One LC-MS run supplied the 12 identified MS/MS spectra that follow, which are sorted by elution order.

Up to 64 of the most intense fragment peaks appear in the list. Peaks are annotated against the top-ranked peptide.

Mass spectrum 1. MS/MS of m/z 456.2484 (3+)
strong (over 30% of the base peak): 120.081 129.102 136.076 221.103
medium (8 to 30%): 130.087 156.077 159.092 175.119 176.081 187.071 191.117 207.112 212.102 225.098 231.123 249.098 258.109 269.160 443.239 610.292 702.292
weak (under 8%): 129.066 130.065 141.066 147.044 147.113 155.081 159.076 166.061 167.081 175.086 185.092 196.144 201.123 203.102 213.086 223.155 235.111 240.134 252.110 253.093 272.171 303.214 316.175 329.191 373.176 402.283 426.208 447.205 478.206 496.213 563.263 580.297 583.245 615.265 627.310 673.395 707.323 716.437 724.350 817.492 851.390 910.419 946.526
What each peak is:
175.12 y1
303.21 y2
402.28 y3
716.44 y6
817.49 y7
946.53 y8
191.12 a2
120.08 immonium F
Proposed peptide: AFTTETGEKVKR
ID confidence: highly likely, 90%
Close rivals: none found
Bonds covered: 6 of 11

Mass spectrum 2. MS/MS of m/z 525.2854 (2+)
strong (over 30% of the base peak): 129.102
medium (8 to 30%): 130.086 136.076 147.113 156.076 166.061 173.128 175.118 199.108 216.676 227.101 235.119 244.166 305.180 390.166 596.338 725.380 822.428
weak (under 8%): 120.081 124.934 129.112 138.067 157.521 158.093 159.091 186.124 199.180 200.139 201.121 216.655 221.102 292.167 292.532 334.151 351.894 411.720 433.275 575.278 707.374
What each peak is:
147.11 y1
305.18 y3
433.28 y4
596.34 y5
725.38 y6
822.43 y7
411.72 y7^2
129.10 y1-H2O
130.09 y1-NH3
707.37 y6-H2O
200.14 a3
390.17 int PEY
575.28 int PEYKG
136.08 immonium Y
Proposed peptide: GGIPEYKGTK
ID confidence: almost certain, 99%
Close rivals: none found
Bonds covered: 6 of 9

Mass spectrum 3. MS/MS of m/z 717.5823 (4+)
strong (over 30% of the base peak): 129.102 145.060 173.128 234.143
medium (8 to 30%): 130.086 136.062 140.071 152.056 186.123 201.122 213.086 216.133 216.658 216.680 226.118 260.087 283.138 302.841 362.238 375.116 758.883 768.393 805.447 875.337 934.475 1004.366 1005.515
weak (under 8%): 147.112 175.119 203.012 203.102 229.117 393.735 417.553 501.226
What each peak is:
147.11 y1
234.14 y2
362.24 y3
805.45 y7
934.48 y8
1005.52 y9
145.06 b2
260.09 b3
375.12 b4
875.34 b8
1004.37 b9
129.10 y1-H2O
130.09 y1-NH3
216.13 y2-H2O
758.88 y14-H2O^2
501.23 int ENKE
Proposed peptide: SGDDENKEEETVETNGKAESENLKSK
ID confidence: highly likely, 90%
Close rivals: none found
Bonds covered: 11 of 25

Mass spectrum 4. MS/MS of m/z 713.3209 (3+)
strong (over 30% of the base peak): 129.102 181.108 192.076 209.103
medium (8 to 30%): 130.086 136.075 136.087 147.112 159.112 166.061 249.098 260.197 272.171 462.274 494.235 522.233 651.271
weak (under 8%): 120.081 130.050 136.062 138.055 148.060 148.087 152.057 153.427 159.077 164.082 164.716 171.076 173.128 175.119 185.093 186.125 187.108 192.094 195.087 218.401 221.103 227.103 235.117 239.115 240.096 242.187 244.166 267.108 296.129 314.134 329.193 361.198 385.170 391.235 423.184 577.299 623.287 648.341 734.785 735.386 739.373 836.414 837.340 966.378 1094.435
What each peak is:
147.11 y1
260.20 y2
391.24 y3
462.27 y4
577.30 y5
648.34 y6
836.41 y8
209.10 b2
522.23 b5
129.10 y1-H2O
130.09 y1-NH3
242.19 y2-H2O
181.11 a2
494.24 a5
314.13 int PSE
385.17 int PSEA
651.27 int PSEAHE
Proposed peptide: AHPSEAHEGEEQTSADAMIK
ID confidence: highly likely, 90%
Close rivals: none found
Bonds covered: 9 of 19

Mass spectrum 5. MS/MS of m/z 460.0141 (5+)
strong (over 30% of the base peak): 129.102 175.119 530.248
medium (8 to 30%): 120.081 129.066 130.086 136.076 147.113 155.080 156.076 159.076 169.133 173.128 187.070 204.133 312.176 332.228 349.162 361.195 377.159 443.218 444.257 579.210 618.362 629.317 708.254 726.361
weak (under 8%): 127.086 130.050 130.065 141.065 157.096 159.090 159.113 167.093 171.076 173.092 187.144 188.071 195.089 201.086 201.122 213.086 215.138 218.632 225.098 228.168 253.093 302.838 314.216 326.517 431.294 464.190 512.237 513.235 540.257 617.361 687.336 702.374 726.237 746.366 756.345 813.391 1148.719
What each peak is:
175.12 y1
312.18 y2
443.22 y3
530.25 y4
629.32 y5
726.36 y6
813.39 y7
201.09 b2
512.24 y4-H2O
377.16 b4-H2O
464.19 b5-H2O
579.21 b6-H2O
708.25 b7-H2O
173.09 a2
444.26 int TRSV
Proposed peptide: EAGHSDEADTRSVQSPVSMHR
ID confidence: highly likely, 90%
Close rivals: none found
Bonds covered: 8 of 20

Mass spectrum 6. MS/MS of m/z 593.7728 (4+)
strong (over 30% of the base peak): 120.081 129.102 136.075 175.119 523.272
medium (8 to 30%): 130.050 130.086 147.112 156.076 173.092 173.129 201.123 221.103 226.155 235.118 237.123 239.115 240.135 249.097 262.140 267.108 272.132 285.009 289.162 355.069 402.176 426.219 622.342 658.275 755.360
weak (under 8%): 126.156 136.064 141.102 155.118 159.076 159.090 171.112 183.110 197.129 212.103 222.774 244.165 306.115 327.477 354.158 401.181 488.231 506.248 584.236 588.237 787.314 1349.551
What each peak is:
175.12 y1
289.16 y2
426.22 y3
523.27 y4
262.14 y4^2
622.34 y5
755.36 y12^2
402.18 b3
588.24 b5
272.13 y2-NH3
506.25 y4-NH3
237.12 a2
120.08 immonium F
136.08 immonium Y
Proposed peptide: TYHEGFQTEQEREDVPHNR
ID confidence: highly likely, 90%
Close rivals: none found
Bonds covered: 8 of 18

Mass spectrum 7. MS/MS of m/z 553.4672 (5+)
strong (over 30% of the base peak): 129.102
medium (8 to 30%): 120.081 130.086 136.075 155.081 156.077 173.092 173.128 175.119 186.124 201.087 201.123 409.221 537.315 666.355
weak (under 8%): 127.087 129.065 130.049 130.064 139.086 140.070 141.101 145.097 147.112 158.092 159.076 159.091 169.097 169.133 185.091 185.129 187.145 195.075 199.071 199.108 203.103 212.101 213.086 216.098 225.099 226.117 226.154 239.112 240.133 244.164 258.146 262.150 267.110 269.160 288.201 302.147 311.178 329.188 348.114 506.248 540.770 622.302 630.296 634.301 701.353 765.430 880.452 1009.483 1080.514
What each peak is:
175.12 y1
262.15 y2
409.22 y3
537.32 y4
269.16 y4^2
666.36 y5
765.43 y6
880.45 y7
1009.48 y8
1080.51 y9
540.77 y9^2
329.19 b3
701.35 b7
158.09 y1-NH3
120.08 immonium F
Proposed peptide: KAEATEAHEEAKETGTAEDVEKFSR
ID confidence: highly likely, 90%
Close rivals: none found
Bonds covered: 11 of 24

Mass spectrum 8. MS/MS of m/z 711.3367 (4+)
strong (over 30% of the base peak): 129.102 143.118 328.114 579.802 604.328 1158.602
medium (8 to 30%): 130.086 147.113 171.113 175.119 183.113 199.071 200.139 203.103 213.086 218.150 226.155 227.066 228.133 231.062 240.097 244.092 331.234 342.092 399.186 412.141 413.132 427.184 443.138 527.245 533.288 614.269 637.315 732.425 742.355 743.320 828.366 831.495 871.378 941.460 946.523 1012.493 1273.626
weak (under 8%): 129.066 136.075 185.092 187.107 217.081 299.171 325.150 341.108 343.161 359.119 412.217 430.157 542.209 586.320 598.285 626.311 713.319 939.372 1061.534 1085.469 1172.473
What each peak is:
147.11 y1
218.15 y2
331.23 y3
533.29 y5
604.33 y6
732.43 y7
831.50 y8
946.52 y9
1158.60 y11
579.80 y11^2
1273.63 y12
637.32 y12^2
171.11 b2
299.17 b3
129.10 y1-H2O
130.09 y1-NH3
200.14 y2-H2O
586.32 y6-H2O
143.12 a2
185.09 int DP-CO
199.07 int SE-H2O
213.09 int DP
217.08 int SE
226.16 int PK
228.13 int VQ
231.06 int DD
244.09 int QD
328.11 int DPD
343.16 int VQD
359.12 int QDD
412.22 int DAPK
427.18 int VDPD
430.16 int QDDA
443.14 int DPDD
527.25 int PKADD
626.31 int PDDVKA
Proposed peptide: AVQDDAPKADDSEQVDPDDVKASDLAK
ID confidence: almost certain, 99%
Close rivals: none found
Bonds covered: 12 of 26

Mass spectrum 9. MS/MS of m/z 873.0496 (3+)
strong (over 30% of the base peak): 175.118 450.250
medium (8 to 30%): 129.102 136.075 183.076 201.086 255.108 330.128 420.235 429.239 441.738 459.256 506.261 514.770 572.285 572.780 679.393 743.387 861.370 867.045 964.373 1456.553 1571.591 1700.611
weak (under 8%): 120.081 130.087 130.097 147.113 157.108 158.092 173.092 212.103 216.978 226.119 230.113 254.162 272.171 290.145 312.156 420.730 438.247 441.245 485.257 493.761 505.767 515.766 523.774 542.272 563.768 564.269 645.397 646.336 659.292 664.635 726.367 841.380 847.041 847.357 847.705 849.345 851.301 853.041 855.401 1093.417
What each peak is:
175.12 y1
290.15 y2
459.26 y7^2
523.77 y8^2
201.09 b2
330.13 b3
851.30 b7
1456.55 b12
1571.59 b13
1700.61 b14
157.11 y1-H2O
158.09 y1-NH3
646.34 y5-H2O
450.25 y7-H2O^2
514.77 y8-H2O^2
572.29 y9-H2O^2
572.78 y9-NH3^2
183.08 b2-H2O
173.09 a2
867.05 parent-H2O^3
254.16 int PR
743.39 int PRFARD
120.08 immonium F
136.08 immonium Y
Proposed peptide: [+42.0106]-SAEYDNENGRYDDEPRFARDR
ID confidence: highly likely, 90%
Close rivals: none found
Bonds covered: 8 of 20

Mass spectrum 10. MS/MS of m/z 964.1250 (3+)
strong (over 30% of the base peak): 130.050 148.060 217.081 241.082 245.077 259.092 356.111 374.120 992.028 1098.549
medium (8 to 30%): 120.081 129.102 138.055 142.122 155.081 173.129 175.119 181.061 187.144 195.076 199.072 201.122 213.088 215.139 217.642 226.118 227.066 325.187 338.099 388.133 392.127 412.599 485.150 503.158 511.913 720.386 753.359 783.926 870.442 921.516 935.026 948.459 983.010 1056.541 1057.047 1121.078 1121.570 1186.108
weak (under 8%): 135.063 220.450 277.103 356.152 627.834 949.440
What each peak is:
148.06 y1
277.10 y2
392.13 y3
215.14 b2
870.44 b8
1098.55 b10
627.83 b11^2
783.93 b14^2
992.03 b18^2
1056.54 b19^2
1121.08 b20^2
130.05 y1-H2O
259.09 y2-H2O
374.12 y3-H2O
503.16 y4-H2O
325.19 b3-H2O
187.14 a2
388.13 int EEE
1057.05 b19^2 iso1
1121.57 b20^2 iso1
Proposed peptide: ITQAGQRDLDRIAKTTVDEEEEDEE
ID confidence: highly likely, 90%
Close rivals: none found
Bonds covered: 11 of 24

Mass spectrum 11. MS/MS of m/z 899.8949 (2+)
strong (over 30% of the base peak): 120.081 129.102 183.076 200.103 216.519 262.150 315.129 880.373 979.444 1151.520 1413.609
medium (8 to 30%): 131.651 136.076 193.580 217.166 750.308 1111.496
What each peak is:
262.15 y2
880.37 y7
979.44 y8
1151.52 y10
1413.61 y12
200.10 b2
315.13 b3
183.08 b2-NH3
120.08 immonium F
Proposed peptide: AQDAFDTAVETWSDSR
ID confidence: highly likely, 90%
Close rivals: none found
Bonds covered: 7 of 15

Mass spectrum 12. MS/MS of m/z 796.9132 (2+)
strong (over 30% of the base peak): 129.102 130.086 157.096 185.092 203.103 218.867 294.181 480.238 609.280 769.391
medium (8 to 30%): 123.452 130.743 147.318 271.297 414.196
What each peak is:
294.18 y2
480.24 y4
609.28 y5
203.10 b2
129.10 y1-H2O
130.09 y1-NH3
185.09 b2-H2O
157.10 int VG
414.20 int ANDL
Proposed peptide: TTVGVANDLLEADFK
ID confidence: highly likely, 90%
Close rivals: none found
Bonds covered: 4 of 14

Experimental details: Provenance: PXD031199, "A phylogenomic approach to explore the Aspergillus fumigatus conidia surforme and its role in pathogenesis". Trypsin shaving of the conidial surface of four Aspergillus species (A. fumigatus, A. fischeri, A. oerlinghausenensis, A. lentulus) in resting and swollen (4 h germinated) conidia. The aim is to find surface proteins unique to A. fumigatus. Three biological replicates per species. Trypsin shaving of 1e9 conidia for 5 min at 37 C, filtered, acidified, dried; nanoLC (C18, 90 min gradient) on Q Exactive HF, Top15 DDA, positive mode. Conditions of this sample: material: conidial surface peptides (trypsin shaving); medium: potato dextrose agar. Protease: trypsin. What were the spectra measured on? Q Exactive HF.